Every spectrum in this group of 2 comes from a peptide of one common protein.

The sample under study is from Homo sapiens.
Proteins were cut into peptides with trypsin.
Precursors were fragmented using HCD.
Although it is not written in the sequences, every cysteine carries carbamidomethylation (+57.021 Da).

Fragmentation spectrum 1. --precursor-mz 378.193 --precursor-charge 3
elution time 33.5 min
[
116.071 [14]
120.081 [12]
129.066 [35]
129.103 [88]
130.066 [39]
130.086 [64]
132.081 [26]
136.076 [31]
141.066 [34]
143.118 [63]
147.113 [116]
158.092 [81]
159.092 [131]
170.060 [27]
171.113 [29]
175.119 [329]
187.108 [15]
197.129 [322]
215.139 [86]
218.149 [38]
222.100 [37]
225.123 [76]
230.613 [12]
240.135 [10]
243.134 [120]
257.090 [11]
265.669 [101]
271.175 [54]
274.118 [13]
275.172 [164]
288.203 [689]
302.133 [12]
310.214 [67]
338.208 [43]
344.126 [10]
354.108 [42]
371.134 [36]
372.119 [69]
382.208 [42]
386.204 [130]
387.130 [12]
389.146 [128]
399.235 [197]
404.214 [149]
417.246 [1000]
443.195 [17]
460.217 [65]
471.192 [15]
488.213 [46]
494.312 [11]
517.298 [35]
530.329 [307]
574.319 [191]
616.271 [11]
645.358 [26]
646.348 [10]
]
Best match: WSDVAGLEGAK (99%)
Fragment assignments:
ion	m/z
y6	574.32
y3	275.17
y4	404.21
immonium W	159.09
y4-H2O	386.20
b3	389.15
y1	147.11
y1-H2O	129.10
a4	460.22
y1-NH3	130.09
b4	488.21
y2	218.15
b3-H2O	371.13
y5	517.30
y7	645.36
b2	274.12
int(SDV)	302.13
b6	616.27

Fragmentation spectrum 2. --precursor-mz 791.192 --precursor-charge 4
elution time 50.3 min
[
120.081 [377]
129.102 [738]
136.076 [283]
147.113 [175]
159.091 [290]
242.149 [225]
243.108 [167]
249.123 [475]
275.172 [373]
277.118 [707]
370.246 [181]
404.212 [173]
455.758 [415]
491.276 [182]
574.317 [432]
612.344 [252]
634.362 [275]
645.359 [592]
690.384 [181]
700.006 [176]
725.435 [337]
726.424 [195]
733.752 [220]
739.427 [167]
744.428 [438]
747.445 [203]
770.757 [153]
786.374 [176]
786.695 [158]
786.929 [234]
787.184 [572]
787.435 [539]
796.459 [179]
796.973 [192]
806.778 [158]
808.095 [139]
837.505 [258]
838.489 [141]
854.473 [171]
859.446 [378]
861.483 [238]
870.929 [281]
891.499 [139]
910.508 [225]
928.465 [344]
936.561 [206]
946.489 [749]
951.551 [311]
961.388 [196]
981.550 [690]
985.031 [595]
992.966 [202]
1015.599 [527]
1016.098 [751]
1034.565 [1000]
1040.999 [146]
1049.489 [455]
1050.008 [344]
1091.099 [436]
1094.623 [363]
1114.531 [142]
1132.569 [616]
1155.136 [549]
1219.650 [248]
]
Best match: KLQNQLQGAIVIERPNVKWSDVAGLEGAK (99%)
Fragment assignments:
ion	m/z
y19^2	1034.57
b18^2 isotope	1016.10
y10	946.49
y1-H2O	129.10
b9	981.55
y11	1132.57
y18^2	985.03
y7	645.36
precursor-NH3^4 isotope	787.18
y22^2	1155.14
precursor-NH3^4 2nd isotope	787.44
b18^2	1015.60
y8	744.43
y20^2	1091.10
y6	574.32
b8^2	455.76
y9	859.45
y3	275.17
b10	1094.62
y10-H2O	928.47
b6	725.44
b17^2	951.55
immonium W	159.09
b5	612.34
precursor-NH3^4	786.93
b8	910.51
int(LQ)	242.15
y8-H2O	726.42
b9^2	491.28
b3	370.25
b14^2	796.46
y1	147.11
y4	404.21
b19^3	739.43
int(QN)	243.11
precursor-H2O^4	786.70
b21^3	806.78
y11-H2O	1114.53

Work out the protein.
Vacuolar protein sorting-associated protein 4B (VPS4B, O75351).

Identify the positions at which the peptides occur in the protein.
KLQNQLQGAIVIERPNVKWSDVAGLEGAK (115-143), WSDVAGLEGAK (133-143).

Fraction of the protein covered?
In residues: 29 of 444, or 7%.